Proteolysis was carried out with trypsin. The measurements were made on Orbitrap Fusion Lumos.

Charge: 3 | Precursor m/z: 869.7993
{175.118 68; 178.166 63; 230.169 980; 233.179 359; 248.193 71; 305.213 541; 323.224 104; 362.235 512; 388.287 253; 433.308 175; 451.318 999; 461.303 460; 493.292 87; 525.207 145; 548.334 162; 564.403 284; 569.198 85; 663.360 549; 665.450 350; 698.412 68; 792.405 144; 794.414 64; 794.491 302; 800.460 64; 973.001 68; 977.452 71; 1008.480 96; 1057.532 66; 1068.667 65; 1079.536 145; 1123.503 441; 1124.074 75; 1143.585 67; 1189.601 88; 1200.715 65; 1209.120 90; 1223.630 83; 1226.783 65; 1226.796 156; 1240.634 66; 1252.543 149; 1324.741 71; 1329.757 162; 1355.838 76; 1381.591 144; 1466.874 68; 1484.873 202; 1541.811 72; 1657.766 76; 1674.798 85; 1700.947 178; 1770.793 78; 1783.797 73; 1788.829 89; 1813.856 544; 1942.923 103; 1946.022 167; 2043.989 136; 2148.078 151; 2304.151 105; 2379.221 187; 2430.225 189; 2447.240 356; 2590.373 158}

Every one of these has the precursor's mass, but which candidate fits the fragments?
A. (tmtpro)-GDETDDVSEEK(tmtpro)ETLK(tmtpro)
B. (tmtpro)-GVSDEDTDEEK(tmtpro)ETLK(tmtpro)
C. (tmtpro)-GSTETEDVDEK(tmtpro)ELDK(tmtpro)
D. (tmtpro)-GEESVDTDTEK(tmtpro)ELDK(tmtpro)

B, sequence (tmtpro)-GVSDEDTDEEK(tmtpro)ETLK(tmtpro).

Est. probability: 0.99
Peak assignments:
y1 451.318
y2 564.403
y3 665.450
y4 794.491
y5 1226.796
y6 1355.838
y7 1484.873
y8(2+) 800.460
y9 1700.947
y11(2+) 973.001
b1 362.235
b2 461.303
b3 548.334
b4 663.360
b5 792.405
b7 1008.480
b8 1123.503
b9 1252.543
b10 1381.591
b12 1942.923
b13 2043.989
y7-H2O 1466.874
a2 433.308
intact tag 305.213